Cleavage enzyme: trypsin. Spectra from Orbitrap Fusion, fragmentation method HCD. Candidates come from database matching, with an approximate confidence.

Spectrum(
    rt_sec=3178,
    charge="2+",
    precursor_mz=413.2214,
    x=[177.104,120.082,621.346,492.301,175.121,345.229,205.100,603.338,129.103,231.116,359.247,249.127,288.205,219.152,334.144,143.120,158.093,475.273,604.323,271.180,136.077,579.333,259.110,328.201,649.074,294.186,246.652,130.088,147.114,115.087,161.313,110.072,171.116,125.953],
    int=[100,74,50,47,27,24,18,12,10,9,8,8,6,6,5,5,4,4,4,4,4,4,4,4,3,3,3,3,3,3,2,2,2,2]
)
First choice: GFEFGLR 0.99
PTMs: none
Calculated mass: 824.4181 Da
Error: +12.3 ppm
Matched intensity: 84%
Bond coverage: 5 of 6
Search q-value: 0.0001
Neutral mass: 824.428 Da
Labelled peaks:
ion	m/z
a2	177.104
immonium F	120.082
y5	621.346
y4	492.301
y1	175.121
y3	345.229
b2	205.100
y5-H2O	603.338
y2	288.205
b3	334.144
internal-GL-CO	143.120
y1-NH3	158.093
y4-NH3	475.273
y5-NH3	604.323
y2-NH3	271.180
y3-NH3	328.201
y4++	246.652
internal-GL	171.116